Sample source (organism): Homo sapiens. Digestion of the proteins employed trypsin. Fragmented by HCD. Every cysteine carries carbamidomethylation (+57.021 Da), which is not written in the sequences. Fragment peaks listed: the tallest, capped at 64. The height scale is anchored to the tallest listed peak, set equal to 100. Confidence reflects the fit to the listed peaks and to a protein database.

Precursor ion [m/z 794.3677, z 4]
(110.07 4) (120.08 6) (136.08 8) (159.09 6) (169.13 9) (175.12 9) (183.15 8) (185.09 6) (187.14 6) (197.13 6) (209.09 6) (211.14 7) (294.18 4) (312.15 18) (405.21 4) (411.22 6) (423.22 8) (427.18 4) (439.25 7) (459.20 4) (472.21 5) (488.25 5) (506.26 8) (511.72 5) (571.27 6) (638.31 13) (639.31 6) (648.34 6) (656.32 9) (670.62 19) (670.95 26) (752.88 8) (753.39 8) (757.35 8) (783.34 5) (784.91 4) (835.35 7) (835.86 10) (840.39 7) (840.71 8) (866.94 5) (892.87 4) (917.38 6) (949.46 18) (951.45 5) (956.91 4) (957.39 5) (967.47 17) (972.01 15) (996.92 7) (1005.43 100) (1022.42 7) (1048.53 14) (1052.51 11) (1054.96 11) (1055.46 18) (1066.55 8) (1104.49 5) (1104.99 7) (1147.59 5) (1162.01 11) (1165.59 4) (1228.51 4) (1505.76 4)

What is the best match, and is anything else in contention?
- QPLTTDPVDVVPQDGRNDFYCWVCHR [99%]

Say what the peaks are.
{"y_15^2+": 1005.43, "y_15^3+ iso1": 670.95, "y_15^3+": 670.62, "int. DPV": 312.15, "b_9-H2O": 949.46, "y_16^2+ iso1": 1055.46, "b_9": 967.47, "b_10-H2O": 1048.53, "b_6-H2O": 638.31, "y_16^2+": 1054.96, "y_18^2+": 1162.01, "y_12^2+ iso1": 835.86, "int. PV-CO": 169.13, "b_6": 656.32, "y_1": 175.12, "int. PL-CO": 183.15, "b_7": 753.39, "b_10": 1066.55, "b_4-NH3": 423.22, "y_5": 757.35, "Y immonium": 136.08, "y_12^2+": 835.35, "y_17^2+ iso1": 1104.99, "y_15-NH3^2+": 996.92, "y_20^3+": 840.39, "int. PL": 211.14, "W immonium": 159.09, "b_6-NH3": 639.31, "int. PVDV": 411.22, "int. PV": 197.13, "y_6": 917.38, "y_4": 571.27, "F immonium": 120.08, "b_2-NH3": 209.09, "b_11-H2O": 1147.59, "y_17^2+": 1104.49, "y_3": 472.21, "y_14^2+": 956.91, "H immonium": 110.07, "y_6^2+": 459.20, "b_11": 1165.59, "y_13^2+": 892.87, "b_14": 1505.76}

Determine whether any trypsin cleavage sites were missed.
Count: 1. Location: after R16.

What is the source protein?
MYND-type zinc finger-containing chromatin reader ZMYND8 (ZMYND8, Q9ULU4), residues 71 to 96.

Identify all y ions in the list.
y1, y3, y4, y5, y6, y12, y13, y14, y15, y16, y17, y18 and y20.